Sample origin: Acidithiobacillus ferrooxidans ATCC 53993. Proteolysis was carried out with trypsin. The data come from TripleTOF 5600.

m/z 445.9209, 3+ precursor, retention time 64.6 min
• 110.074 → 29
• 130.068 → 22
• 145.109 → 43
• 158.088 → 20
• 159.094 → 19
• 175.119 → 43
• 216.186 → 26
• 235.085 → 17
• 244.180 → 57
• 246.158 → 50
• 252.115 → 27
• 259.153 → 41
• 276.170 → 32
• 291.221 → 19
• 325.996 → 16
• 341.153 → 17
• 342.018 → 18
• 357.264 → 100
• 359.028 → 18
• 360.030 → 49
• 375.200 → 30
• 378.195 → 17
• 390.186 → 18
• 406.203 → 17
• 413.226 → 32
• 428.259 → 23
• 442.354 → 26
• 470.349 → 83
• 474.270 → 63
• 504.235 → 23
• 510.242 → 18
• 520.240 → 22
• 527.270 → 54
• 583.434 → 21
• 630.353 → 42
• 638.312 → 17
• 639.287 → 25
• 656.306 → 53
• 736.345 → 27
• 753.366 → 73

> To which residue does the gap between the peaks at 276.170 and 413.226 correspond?
The gap is 137.056, which matches histidine (H), residue mass 137.059.

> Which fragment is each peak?
* 175.119 = y1
* 276.170 = y2
* 413.226 = y3
* 527.270 = y4
* 656.306 = y5
* 753.366 = y6
* 244.180 = b1
* 357.264 = b2
* 470.349 = b3
* 583.434 = b4
* 510.242 = y4-17
* 638.312 = y5-18
* 639.287 = y5-17
* 736.345 = y6-17
* 216.186 = a1
* 442.354 = a3
* 110.074 = imm H
* 145.109 = intact tag

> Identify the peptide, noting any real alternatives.
[+144.1021]-VLLIPENHTR (prob. 90%)